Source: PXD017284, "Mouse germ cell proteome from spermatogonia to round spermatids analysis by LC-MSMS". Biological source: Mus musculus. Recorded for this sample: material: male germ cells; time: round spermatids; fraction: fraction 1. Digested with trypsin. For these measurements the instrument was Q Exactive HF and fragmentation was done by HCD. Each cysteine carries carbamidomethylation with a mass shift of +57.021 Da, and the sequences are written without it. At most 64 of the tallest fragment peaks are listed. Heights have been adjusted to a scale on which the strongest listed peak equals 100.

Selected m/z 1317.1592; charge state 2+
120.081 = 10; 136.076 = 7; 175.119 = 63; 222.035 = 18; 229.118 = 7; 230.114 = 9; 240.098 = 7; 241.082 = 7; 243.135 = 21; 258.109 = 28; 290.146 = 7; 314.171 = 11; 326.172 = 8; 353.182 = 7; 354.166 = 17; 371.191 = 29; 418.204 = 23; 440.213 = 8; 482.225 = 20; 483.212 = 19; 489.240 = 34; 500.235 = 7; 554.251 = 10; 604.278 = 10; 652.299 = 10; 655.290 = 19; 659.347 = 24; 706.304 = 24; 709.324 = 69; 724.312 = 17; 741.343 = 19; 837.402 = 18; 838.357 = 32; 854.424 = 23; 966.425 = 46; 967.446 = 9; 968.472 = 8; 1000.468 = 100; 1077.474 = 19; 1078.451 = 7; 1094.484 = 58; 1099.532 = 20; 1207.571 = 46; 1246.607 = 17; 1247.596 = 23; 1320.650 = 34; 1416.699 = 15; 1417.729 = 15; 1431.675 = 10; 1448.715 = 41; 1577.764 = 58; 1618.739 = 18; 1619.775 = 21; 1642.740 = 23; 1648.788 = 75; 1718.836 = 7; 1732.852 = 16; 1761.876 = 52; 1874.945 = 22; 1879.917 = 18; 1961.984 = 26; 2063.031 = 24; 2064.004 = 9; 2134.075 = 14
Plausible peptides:
#1 QELEATSLLAEQLLQQEGYAQDR (0.90)
Monoisotopic mass: 2632.2980 Da | Precursor error: +2.2 ppm | Explained intensity: 65% | Cleavages seen: 20 of 22 | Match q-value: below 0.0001 | Protein match: RIMS-binding protein 3 (Rimbp3, Q3V0F0) | Position in protein: 633-655 | Precursor neutral mass: 2632.304 Da | Order taken from the database: Q1-E2, Q16-E17
Peak identities: 1648.788 -> y14; 709.324 -> y6; 175.119 -> y1; 1094.484 -> y9; 1577.764 -> y13; 1761.876 -> y15; 1207.571 -> y10; 966.425 -> y8; 1448.715 -> y12; 489.240 -> y4; 1320.650 -> y11; 371.191 -> b3; 258.109 -> b2; 1961.984 -> y17; 2063.031 -> y18; 418.204 -> y3; 854.424 -> b8-H2O; 1874.945 -> y16; 243.135 -> internal EL; 482.225 -> b4-H2O; 655.290 -> b6-NH3; 741.343 -> b7-H2O; 483.212 -> b4-NH3; 354.166 -> b3-NH3; 2134.075 -> y19; 314.171 -> internal LEA; 652.299 -> y5; 554.251 -> b5-NH3; 1431.675 -> y12-NH3; 230.114 -> a2; 500.235 -> b4; 240.098 -> b2-H2O; 241.082 -> b2-NH3; 353.182 -> b3-H2O; 290.146 -> y2; 136.076 -> immonium Y
Probably mixed in: VTSTDSYFLSDGLFVPEDQLENR, charge 2, m/z 1316.62; its peaks: 659.347 -> y5; 1000.468 -> y8; 1099.532 -> y9; 1246.607 -> y10